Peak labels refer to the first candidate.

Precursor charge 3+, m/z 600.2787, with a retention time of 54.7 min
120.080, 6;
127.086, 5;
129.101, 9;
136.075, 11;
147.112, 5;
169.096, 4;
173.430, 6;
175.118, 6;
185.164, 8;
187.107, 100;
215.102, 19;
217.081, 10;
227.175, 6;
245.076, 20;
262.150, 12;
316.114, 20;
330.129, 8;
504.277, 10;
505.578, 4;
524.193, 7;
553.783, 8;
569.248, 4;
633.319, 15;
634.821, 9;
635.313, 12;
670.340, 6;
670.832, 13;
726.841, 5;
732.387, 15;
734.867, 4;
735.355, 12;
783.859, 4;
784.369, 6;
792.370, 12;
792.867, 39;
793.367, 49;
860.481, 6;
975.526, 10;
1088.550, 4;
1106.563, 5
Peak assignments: y(1) +R 175.118, y(2) +S 262.150, y(4) +LE 504.277, y(5) +E 633.319, y(6) +V 732.387, y(7) +K 860.481, y(8) +N(deam) 975.526, y(9) +M 1106.563, y(9)^2+ 553.783, y(10)^2+ +Y 635.313, y(11)^2+ +A 670.832, y(12)^2+ +E 735.355, y(13)^2+ +D 792.867, b(2) +DV 215.102, b(3) +D 330.129, y(9)-H2O 1088.550, y(12)-NH3^2+ 726.841, y(13)-H2O^2+ 783.859, a(2) 187.107, ES internal 217.081, DE internal 245.076, DEA internal 316.114, immonium Y 136.075, y(13)^2+ 13C 793.367
Proposed peptides:
1. DVDEAYMN(deam)KVELESR [99%]
Formula: C75H119N19O30S
Monoisotopic mass: 1797.8091 Da
Error: +2.9 ppm
Share of listed intensity explained: 81%
Backbone bonds with an ion: 12 of 14
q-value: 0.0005
Protein: Keratin, type II cytoskeletal 8 (KRT8, P05787)
Residues: 199-213
Residues the ladder does not order: D1-V2, L12-E13

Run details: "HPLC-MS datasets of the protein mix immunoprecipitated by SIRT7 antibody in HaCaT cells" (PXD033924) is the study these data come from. The analysed material came from Homo sapiens. Conditions of this sample: strain: HaCaT; material: keratinocyte cell lysate; medium: DMEM with 10% fetal bovine serum. The proteins underwent trypsin digestion. The spectra come from Orbitrap Fusion, and fragmentation was by HCD.